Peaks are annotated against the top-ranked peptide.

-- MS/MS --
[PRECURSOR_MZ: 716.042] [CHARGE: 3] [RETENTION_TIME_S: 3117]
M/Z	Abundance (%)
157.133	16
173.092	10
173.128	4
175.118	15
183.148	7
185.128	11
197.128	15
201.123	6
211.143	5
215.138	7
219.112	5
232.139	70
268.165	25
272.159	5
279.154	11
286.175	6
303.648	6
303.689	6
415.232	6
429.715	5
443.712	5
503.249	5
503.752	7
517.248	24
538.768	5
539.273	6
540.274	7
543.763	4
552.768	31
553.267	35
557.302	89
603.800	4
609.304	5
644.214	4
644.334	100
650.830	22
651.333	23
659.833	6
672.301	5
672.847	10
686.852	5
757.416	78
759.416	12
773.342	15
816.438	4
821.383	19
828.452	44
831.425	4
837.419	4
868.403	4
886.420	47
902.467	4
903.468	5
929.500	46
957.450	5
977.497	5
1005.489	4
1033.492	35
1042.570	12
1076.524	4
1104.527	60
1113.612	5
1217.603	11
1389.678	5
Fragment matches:
ion	m/z
y1+ +R	175.118
y2+ +G	232.139
y5+ +PID	557.302
y5++	279.154
y6+ +S	644.334
y7+ +L	757.416
y8+ +A	828.452
y9+ +T	929.500
y11+ +AL	1113.612
b7+	773.342
b8+ +L	886.420
b8++	443.712
b9+ +F	1033.492
b9++	517.248
b10+ +A	1104.527
b10++	552.768
b11+ +L	1217.603
b11++	609.304
b12++ +T	659.833
b13+ +A	1389.678
y5-NH3+	540.274
b8-H2O+	868.403
b10-H2O++	543.763
b12-H2O++	650.830
b19-H2O++	977.497
a9+	1005.489
internal-AL-CO	157.133
internal-TA	173.092
internal-LS-CO	173.128
internal-PI-CO	183.148
internal-AL	185.128
internal-TL-H2O	197.128
internal-LS	201.123
internal-PI	211.143
internal-TL	215.138
internal-FA	219.112
internal-ALT-H2O	268.165
internal-ALS	272.159
internal-ALT	286.175
b10++ 13C	553.267
b12-H2O++ 13C	651.333
Shortlist:
  SDTRPDTLFALTALSPIDGR	99%
PTMs: none | Calculated monoisotopic mass: 2145.1066 Da | Share of listed intensity explained: 86% | Backbone bonds with an ion: 11 of 19

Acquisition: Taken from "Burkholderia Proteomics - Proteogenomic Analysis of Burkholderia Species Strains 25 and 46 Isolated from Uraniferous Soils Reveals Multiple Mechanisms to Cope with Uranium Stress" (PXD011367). Source organism: Burkholderia sp. H5.7(2011). Conditions of this sample: strain: SRS-46; genome: SAMN08567954; material: cells; treatment: uranyl nitrate; dose: 1000 µM uranium; time: 1 day; medium: 4 M medium with 0.04% yeast extract. Protein cleavage by trypsin. The spectra were recorded on Q Exactive.